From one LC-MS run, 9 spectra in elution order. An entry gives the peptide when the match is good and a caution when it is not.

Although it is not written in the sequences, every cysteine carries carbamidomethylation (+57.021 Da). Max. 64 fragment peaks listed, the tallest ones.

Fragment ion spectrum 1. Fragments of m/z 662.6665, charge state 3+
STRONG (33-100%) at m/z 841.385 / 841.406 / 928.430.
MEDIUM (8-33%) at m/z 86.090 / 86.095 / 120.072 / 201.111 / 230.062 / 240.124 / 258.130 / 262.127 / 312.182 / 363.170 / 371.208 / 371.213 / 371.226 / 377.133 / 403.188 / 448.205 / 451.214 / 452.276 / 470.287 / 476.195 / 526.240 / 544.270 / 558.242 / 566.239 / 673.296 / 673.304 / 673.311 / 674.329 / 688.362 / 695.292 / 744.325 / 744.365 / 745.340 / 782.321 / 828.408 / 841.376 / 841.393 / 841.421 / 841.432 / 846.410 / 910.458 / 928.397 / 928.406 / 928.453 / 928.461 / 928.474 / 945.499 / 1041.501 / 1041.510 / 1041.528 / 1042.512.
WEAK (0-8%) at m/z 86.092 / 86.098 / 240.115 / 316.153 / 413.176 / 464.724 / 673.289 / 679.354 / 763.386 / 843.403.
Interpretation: GSLLVFDNVISPAFYTDK [very likely]
Annotated peaks: 928.43 y8 | 841.41 y7 | 928.47 b9-NH3 | 1041.53 y9 | 945.50 b9 | 673.31 y5 | 371.23 b4 | 744.37 y6 | 86.10 Imm-L/I | 464.72 y8²⁺

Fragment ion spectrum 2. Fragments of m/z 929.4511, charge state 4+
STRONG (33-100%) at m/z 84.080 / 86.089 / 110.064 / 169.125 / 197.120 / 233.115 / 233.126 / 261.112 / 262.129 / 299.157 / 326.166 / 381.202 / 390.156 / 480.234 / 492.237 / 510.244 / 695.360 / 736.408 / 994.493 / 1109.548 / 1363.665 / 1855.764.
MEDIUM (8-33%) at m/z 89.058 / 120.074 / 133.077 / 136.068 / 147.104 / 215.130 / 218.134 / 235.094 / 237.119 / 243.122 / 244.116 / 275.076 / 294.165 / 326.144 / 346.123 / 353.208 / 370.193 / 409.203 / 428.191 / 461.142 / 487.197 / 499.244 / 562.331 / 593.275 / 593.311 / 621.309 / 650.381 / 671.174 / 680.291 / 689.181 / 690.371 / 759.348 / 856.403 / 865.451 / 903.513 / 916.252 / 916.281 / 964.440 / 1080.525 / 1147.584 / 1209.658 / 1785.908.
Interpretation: MLEIANAINEKDPLTIHVLENCSDEELLEYAK [toss-up]
Annotated peaks: 84.08 Imm-K-NH3 | 1109.55 y9 | 994.49 y8 | 492.24 y4-H2O | 865.45 y7

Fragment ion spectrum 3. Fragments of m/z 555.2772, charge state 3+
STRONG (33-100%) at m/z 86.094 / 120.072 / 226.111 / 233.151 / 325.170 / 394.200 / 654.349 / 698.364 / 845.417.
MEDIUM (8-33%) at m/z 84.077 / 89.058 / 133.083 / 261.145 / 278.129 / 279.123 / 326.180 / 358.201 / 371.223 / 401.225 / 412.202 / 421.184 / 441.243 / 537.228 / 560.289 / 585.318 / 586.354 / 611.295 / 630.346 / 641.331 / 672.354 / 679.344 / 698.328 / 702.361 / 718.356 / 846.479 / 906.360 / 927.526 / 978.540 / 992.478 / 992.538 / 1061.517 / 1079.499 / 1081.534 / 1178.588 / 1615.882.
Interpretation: FLPQVSFFGSYIMK [toss-up]; FLPQVSFFGSYLMK [toss-up]
The sequence fits with Ile and with Leu.
Annotated peaks for the leading candidate: 698.36 y6 | 845.42 y7 | 86.09 Imm-L/I | 654.35 b6-H2O | 641.33 y5 | 702.36 y12²⁺ | 992.48 y8 | 1178.59 y10 | 1061.52 y9-H2O

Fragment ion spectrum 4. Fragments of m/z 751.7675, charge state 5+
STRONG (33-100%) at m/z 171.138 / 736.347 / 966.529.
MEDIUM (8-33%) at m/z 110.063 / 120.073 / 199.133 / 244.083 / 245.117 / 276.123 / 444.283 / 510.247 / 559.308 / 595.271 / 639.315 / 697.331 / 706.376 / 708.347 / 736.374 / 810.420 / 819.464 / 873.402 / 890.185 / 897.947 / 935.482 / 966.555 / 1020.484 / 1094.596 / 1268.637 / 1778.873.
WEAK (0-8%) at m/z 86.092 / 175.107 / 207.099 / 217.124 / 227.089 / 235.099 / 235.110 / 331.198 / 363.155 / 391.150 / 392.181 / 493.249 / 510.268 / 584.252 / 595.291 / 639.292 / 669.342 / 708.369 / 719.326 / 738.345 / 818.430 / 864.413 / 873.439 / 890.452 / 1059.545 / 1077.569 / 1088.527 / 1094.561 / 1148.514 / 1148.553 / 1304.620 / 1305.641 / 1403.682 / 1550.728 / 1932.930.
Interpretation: VVGFGSNHLIEAIELEDHPFFVGVQFHPEFTSR [very likely]
Annotated peaks: 736.37 y6 | 1778.87 y31²⁺ | 1020.48 y8 | 897.95 y15²⁺ | 639.32 y5 | 873.44 y7 | 510.27 y4 | 1148.55 y9 | 493.25 y4-NH3 | 1304.62 y11 | 719.33 y6-NH3 | 1403.68 y12 | 1088.53 y18²⁺

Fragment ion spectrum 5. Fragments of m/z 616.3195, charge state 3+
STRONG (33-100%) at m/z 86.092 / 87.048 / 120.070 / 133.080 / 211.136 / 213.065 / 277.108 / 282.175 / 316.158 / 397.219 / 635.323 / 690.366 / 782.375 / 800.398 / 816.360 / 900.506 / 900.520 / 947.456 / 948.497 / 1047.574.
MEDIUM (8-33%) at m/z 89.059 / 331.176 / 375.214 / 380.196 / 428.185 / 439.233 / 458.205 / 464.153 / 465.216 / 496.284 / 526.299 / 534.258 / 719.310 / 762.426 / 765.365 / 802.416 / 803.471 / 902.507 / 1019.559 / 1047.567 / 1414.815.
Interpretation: no reliable match

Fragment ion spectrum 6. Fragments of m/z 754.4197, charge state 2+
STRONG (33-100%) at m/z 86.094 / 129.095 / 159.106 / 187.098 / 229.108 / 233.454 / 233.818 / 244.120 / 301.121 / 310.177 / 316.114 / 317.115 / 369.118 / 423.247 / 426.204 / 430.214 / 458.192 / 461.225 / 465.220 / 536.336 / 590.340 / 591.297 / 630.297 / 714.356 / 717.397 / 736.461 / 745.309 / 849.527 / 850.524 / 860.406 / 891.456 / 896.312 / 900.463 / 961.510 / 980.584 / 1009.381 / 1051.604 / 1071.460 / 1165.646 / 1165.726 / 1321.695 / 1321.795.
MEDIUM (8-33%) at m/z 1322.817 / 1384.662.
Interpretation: SVGVNAMILSLLYK [very likely]
Annotated peaks: 1165.65 y10 | 736.46 y6 | 1051.60 y9 | 86.09 Imm-L/I | 980.58 y8 | 310.18 y2 | 849.53 y7 | 536.34 y4

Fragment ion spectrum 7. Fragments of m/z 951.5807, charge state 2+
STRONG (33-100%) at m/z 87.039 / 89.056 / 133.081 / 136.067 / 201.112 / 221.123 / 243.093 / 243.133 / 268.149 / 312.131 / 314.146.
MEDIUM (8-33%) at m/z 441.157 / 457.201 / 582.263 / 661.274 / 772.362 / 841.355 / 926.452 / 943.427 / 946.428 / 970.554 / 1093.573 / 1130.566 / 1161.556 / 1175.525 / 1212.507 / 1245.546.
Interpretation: not identified

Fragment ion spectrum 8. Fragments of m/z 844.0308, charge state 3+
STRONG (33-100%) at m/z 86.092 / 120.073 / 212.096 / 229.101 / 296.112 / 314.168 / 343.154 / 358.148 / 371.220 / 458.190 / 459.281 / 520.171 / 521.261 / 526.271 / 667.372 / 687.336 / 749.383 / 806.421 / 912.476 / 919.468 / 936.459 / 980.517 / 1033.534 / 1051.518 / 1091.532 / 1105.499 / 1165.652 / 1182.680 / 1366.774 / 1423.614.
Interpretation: no reliable match

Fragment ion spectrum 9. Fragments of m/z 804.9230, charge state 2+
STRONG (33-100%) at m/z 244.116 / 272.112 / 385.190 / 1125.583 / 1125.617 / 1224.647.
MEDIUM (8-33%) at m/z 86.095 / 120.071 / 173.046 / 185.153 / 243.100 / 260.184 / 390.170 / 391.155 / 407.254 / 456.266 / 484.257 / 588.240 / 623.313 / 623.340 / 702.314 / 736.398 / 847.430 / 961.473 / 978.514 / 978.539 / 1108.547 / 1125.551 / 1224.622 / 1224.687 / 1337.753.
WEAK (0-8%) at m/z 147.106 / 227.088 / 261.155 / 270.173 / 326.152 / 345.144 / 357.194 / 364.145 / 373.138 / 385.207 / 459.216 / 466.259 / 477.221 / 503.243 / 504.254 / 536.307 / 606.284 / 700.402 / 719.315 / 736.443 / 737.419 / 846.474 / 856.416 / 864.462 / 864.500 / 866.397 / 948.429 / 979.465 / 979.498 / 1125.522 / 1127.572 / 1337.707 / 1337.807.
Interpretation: DGVLVFNQISEFLK [very likely]
Annotated peaks: 1125.58 y9 | 1224.65 y10 | 1337.75 y11 | 623.34 y5 | 1108.55 y9-NH3 | 978.51 y8 | 86.10 Imm-L/I | 385.21 b4 | 856.42 b8-NH3 | 466.26 b5-H2O | 536.31 y4 | 846.47 y7-H2O

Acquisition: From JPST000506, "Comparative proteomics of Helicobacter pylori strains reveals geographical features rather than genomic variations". Sample conditions: organism: Helicobacter pylori. Enzyme: trypsin.